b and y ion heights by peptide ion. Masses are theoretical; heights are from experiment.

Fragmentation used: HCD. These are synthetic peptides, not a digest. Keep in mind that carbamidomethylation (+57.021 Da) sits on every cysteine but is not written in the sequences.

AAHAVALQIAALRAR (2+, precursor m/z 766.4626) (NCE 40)
175.119	16	y1
246.156	5	y2
280.140	100	b3
351.178	63	b4
402.257	2	y3
450.246	21	b5
515.341	1	y4
521.283	16	b6
541.843	2	y10^2
586.378	3	y5
626.896	3	y12^2
634.367	5	b7
657.415	5	y6
695.425	8	y13^2
730.944	2	y14^2
762.426	3	b8
770.500	4	y7
875.510	2	b9
898.558	7	y8
1011.642	7	y9
1082.679	13	y10
1181.748	8	y11
1252.785	6	y12
1286.769	1	b13

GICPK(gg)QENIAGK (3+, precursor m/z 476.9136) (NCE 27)
147.113	9	y1
171.113	14	b2
204.134	21	y2
275.171	22	y3
331.143	18	b3
380.203	2	y7^2
388.255	8	y4
501.272	8	y8^2
502.298	12	y5
549.799	100	y9^2
613.303	3	b10^2
629.814	89	y10^2
631.341	14	y6
759.400	12	y7
1001.537	4	y8

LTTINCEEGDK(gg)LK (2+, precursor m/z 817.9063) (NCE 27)
147.113	9	y1
215.139	17	b2
260.197	6	y2
316.187	11	b3
502.335	15	y3
603.775	21	y9^2
617.362	7	y4
660.317	7	y10^2
674.383	24	y5
710.840	25	y11^2
761.364	35	y12^2
803.426	24	y6
932.468	27	y7
1092.499	50	y8
1206.542	100	y9
1319.626	17	y10
1420.674	17	y11

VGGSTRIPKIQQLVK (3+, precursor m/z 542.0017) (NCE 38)
147.113	47	y1
157.097	21	b2
214.119	5	b3
244.166	9	y4^2
246.181	19	y2
301.151	3	b4
359.265	9	y3
448.769	3	b9^2
487.324	8	y4
505.311	5	b10^2
558.299	14	b6
569.341	3	b11^2
615.382	9	y5
633.370	6	b12^2
671.383	12	b7
689.912	12	b13^2
728.466	9	y6
734.454	21	y13^2
762.965	100	y14^2
896.531	10	b9
953.614	11	y8
1009.615	3	b10

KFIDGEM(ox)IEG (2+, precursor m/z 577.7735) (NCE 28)
205.082	15	y2
276.171	5	b2
318.166	7	y3
345.676	2	b6^2
389.255	24	b3
419.194	58	b7^2
475.736	3	b8^2
504.282	17	b4
540.258	4	b9^2
561.303	3	b5
690.346	30	b6
766.292	1	y7
837.381	100	b7
950.465	73	b8